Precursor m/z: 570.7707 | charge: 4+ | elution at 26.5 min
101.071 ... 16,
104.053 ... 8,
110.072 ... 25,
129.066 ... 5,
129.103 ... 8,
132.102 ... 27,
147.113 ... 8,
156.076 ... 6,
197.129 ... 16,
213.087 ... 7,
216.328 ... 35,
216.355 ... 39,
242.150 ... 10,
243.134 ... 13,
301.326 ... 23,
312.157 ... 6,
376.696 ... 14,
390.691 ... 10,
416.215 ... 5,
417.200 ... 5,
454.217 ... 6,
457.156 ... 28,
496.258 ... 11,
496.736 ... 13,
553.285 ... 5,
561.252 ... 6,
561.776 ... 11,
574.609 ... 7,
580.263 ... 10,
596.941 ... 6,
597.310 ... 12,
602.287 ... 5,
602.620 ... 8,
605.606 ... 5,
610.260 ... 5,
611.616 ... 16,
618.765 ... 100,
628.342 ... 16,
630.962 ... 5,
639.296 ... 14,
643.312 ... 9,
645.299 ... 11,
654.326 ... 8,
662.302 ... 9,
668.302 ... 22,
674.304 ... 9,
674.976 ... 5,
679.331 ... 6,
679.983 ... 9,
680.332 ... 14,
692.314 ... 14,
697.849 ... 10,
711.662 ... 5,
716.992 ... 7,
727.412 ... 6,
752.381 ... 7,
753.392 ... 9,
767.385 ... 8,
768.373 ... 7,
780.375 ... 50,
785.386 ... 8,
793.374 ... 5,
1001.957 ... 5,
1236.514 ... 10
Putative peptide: NSRPSTHPDEDPRNTQTSQI (0.99)
Mods: none | Formula: C91H146N32O37 | Mass error: +0.5 ppm | Explained intensity: 50% | Bond coverage: 10 of 19 | Protein match: BRISC complex subunit Abraxas 2 (Abraxas2, Q3TCJ1) | Position in protein: 396-415 | Protein's organism: Mus musculus | Residues whose order the peaks leave open: N1-S5, P8-D9, P12-Q16
Matched peaks: {"y1": 132.102, "y15+++": 580.263, "b6": 643.312, "b7": 780.375, "b7++": 390.691, "b9++": 496.736, "b10++": 561.252, "b11": 1236.514, "b11++": 618.765, "b16+++": 611.616, "b17+++": 645.299, "b18+++": 674.304, "b19+++": 716.992, "y2-H2O": 242.150, "y2-NH3": 243.134, "b11-NH3++": 610.260, "b14-H2O++": 793.374, "b18-H2O++": 1001.957, "a7": 752.381, "internal PD": 213.087, "internal PDED": 457.156, "internal PRNTQ": 597.310, "imm. Q": 101.071, "imm. H": 110.072}

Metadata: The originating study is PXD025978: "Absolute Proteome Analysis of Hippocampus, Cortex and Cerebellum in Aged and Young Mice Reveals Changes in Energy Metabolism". Organism of origin: Mus musculus. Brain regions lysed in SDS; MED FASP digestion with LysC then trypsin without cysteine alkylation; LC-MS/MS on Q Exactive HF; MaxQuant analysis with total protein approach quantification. Conditions of this sample: strain: C57BL/10J; extract: SDS lysate, MED FASP LysC and trypsin digest. Proteins were subjected to digestion with trypsin. The instrument in this experiment was Q Exactive HF; ions were fragmented by HCD.